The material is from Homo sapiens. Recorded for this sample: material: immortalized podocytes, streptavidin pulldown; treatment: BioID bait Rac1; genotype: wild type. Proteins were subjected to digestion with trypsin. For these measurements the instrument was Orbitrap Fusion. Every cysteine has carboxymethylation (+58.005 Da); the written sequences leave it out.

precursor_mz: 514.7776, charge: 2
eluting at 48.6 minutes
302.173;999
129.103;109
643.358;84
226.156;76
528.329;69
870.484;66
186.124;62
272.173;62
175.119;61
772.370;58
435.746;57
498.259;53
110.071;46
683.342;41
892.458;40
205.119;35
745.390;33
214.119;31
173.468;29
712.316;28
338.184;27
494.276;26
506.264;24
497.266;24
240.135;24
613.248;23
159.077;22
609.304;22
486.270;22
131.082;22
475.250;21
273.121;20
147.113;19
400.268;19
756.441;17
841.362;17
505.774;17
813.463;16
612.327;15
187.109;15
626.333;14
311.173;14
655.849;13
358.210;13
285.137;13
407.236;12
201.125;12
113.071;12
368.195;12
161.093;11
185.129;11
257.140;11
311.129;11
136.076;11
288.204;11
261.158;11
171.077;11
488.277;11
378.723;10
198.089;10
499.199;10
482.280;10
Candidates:
#1 GTGGIDQKPR (prob. 0.99)
Mods: none | Elemental formula: C42H73N15O15 | Theoretical neutral mass: 1027.5411 Da | Matched intensity: 24% | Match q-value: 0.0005 | Measured neutral mass: 1027.541 Da | Termini: one end was not made by the enzyme | Order not fixed by the main ion series: none
Labelled peaks:
m/z 131.08: a2
m/z 159.08: b2
m/z 175.12: y1
m/z 198.09: b3-H2O
m/z 272.17: y2
m/z 273.12: b4
m/z 368.20: b5-H2O
m/z 378.72: y6++
m/z 400.27: y3
m/z 407.24: y7++
m/z 435.75: y8++
m/z 486.27: y9++
m/z 505.77: parent-H2O++
m/z 506.26: parent-NH3++
m/z 528.33: y4
m/z 626.33: y5-NH3
m/z 643.36: y5
m/z 756.44: y6
m/z 813.46: y7
m/z 870.48: y8